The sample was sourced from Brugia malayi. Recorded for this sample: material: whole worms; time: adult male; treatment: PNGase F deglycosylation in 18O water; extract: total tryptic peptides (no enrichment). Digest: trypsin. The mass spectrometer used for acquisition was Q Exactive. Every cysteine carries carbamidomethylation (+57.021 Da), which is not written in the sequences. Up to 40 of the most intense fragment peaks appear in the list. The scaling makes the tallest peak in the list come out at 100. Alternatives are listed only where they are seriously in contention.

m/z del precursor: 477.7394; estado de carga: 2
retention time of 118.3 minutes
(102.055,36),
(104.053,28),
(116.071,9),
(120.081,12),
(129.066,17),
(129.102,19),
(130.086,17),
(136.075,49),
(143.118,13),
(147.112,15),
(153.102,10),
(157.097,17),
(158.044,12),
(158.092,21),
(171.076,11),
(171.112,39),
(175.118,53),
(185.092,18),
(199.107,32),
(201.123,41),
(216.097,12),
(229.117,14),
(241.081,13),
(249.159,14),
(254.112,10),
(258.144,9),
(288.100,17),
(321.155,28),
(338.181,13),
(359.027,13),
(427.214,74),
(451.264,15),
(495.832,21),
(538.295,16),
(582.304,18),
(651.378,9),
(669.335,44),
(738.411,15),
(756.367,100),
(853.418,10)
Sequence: TPSSMLYR
P(correct): 0.99
Calculated monoisotopic mass: 953.4641 Da | Mass error: +0.2 ppm | Share of listed intensity explained: 61% | Bond coverage: 7 of 7 | Protein's organism: Brugia malayi | Observed mass: 953.464 Da
Ions assigned:
- 175.12: y1
- 338.18: y2
- 451.26: y3
- 582.30: y4
- 669.34: y5
- 756.37: y6
- 853.42: y7
- 427.21: y7++
- 199.11: b2
- 158.09: y1-NH3
- 321.16: y2-NH3
- 171.11: a2
- 258.14: a3
- 157.10: internal-PS-CO
- 185.09: internal-PS
- 104.05: M immonium
- 136.08: Y immonium